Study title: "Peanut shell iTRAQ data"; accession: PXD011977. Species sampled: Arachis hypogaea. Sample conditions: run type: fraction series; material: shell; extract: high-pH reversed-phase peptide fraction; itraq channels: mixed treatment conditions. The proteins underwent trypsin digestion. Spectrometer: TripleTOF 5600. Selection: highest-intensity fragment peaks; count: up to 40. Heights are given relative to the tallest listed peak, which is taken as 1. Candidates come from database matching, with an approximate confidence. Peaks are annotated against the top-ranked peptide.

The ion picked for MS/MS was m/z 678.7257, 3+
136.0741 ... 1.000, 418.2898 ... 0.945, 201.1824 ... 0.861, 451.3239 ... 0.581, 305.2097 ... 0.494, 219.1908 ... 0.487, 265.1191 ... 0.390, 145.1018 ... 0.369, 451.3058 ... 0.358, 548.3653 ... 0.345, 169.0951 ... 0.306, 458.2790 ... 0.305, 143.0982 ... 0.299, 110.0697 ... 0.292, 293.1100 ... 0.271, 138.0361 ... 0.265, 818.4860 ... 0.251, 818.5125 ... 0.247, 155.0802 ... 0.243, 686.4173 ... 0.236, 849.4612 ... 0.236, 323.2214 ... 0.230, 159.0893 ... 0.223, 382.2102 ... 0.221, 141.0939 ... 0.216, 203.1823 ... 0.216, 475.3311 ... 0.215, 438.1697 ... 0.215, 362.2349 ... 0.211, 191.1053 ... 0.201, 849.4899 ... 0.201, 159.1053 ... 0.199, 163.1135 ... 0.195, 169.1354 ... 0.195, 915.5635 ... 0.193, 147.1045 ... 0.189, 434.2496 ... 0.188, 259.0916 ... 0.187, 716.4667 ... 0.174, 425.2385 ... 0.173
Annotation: 451.3239 is y1 +K(itraq8) | 818.5125 is y6 | 915.5635 is y7 +P | 458.2790 is y7^2+ | 293.1100 is b2 +EY | 438.1697 is b3-H2O | 265.1191 is a2 | 136.0741 is imm Y
Candidate peptides:
* EYYILPAIVGPPGGGVK(itraq8)	0.55
* another sequence or form	0.45
Neutral mass: 2033.155 Da